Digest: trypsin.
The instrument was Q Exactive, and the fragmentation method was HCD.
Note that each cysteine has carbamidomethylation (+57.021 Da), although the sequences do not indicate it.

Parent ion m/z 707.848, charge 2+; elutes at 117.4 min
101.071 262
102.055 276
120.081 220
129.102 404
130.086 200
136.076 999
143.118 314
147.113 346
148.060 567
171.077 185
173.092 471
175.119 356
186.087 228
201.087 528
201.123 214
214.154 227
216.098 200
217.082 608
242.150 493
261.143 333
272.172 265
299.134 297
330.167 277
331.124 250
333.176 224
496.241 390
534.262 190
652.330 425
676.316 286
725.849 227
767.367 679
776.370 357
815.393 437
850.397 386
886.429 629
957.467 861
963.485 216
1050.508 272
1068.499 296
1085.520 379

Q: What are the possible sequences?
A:
- TDIQAAYGVYGEK | 0.99

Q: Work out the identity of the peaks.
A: 147.113 y1, 333.176 y3, 496.241 y4, 652.330 y6, 815.393 y7, 886.429 y8, 957.467 y9, 1085.520 y10, 217.082 b2, 330.167 b3, 129.102 y1-H2O, 130.086 y1-NH3, 1068.499 y10-NH3, 534.262 y10-H2O++, 214.154 int. IQ-CO, 242.150 int. IQ, 101.071 imm Q, 102.055 imm E, 136.076 imm Y

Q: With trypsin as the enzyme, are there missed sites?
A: Missed sites: 0.

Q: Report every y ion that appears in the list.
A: y1, y3, y4, y6, y7, y8, y9 and y10.